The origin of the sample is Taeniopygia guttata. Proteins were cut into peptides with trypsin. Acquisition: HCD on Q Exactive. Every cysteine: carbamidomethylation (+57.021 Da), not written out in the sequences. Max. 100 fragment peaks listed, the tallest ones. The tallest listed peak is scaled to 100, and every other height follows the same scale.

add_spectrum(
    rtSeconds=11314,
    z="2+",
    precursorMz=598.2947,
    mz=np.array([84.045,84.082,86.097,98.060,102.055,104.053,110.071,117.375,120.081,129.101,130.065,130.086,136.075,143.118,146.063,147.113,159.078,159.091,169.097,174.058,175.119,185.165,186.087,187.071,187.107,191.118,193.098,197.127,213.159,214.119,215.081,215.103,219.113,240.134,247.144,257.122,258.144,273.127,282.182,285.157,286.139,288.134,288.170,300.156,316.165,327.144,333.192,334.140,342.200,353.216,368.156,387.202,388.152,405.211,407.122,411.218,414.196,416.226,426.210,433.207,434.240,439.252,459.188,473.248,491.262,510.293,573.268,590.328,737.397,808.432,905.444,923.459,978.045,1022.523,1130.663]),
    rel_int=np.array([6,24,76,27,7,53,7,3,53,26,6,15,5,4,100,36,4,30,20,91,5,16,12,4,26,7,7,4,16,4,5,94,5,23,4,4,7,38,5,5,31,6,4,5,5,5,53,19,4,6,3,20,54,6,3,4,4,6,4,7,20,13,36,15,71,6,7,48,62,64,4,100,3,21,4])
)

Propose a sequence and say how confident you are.
1. [+42.0106]-MVDAFVGTWK - 99%

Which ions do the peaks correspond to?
{"146.063": "a1", "923.459": "y8", "215.103": "int(VD)", "174.058": "b1", "491.262": "y4", "808.432": "y7", "737.397": "y6", "388.152": "b3", "104.053": "imm(M)", "333.192": "y2", "120.081": "imm(F)", "590.328": "y5", "273.127": "b2", "459.188": "b4", "147.113": "y1", "286.139": "int(VDA)", "159.091": "imm(W)", "187.107": "int(VD-CO)", "129.101": "y1-H2O", "84.082": "imm(K-NH3)", "240.134": "int(VGT-H2O)", "1022.523": "y9", "434.240": "y3", "334.140": "int(DAF)", "473.248": "y4-H2O", "130.086": "y1-NH3", "433.207": "int(VDAF)", "191.118": "int(AF-CO)", "258.144": "int(VGT)", "288.134": "int(TW)", "405.211": "int(FVGT)", "416.226": "y3-H2O", "316.165": "y2-NH3", "219.113": "int(AF)", "247.144": "int(FV)", "187.071": "int(DA)", "905.444": "y8-H2O", "159.078": "int(GT)"}

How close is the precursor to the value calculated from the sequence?
A theoretical m/z of 598.2944 puts the error at +0.4 ppm.

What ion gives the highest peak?
Assignment for m/z 146.063: a1, i.e. the first residue (M), charge 1+, minus CO.

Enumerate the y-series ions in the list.
y1, y2, y3, y4, y5, y6, y7, y8 and y9.

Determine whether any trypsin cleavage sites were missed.
None present.